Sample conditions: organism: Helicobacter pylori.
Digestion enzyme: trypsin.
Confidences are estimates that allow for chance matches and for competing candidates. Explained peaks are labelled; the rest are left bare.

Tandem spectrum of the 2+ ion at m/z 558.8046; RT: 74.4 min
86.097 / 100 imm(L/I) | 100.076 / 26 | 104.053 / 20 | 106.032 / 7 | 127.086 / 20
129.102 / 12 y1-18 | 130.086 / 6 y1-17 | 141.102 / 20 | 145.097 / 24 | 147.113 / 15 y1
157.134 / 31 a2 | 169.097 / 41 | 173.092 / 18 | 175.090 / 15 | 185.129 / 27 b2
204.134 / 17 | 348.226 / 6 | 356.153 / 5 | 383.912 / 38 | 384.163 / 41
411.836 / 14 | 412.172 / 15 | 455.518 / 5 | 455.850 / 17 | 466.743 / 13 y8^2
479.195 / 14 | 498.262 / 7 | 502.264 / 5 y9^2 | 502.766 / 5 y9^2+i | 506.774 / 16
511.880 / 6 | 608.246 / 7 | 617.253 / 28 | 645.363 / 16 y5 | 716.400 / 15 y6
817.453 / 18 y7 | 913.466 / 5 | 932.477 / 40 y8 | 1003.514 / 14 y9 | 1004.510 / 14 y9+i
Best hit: IADTAGRVE[Carbamidomethyl]K
Est. probability: 0.70
Neutral mass: 1115.595 Da